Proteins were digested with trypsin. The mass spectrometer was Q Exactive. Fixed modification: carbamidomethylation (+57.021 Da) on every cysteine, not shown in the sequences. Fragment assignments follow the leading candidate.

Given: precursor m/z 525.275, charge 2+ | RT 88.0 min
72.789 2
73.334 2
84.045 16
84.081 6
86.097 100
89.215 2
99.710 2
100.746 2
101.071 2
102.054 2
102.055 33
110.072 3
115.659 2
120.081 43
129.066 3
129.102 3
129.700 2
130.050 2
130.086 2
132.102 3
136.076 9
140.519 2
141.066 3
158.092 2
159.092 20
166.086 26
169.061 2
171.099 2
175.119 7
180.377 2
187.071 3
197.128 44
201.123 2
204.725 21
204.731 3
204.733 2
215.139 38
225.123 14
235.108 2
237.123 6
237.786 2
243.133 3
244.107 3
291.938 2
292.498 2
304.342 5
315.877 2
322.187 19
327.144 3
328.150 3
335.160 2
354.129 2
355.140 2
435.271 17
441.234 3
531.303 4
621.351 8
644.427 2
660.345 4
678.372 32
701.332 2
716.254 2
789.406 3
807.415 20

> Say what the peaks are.
84.045 is immonium E-18; 86.097 is immonium L/I; 102.055 is a1; 120.081 is immonium F; 159.092 is immonium W; 166.086 is y1; 169.061 is int. EG-18; 187.071 is int. EG; 215.139 is a2; 225.123 is b2-18; 243.133 is b2; 244.107 is int. GW; 322.187 is y2; 435.271 is y3; 621.351 is y4; 678.372 is y5; 789.406 is y6-18; 807.415 is y6

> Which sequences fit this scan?
1) ELEGWIRF (prob. 99%)

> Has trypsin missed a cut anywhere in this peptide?
After R7; 1 in total.

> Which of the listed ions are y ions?
y1, y2, y3, y4, y5 and y6.

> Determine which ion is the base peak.
m/z 86.097: immonium L/I, the immonium ion of leucine or isoleucine.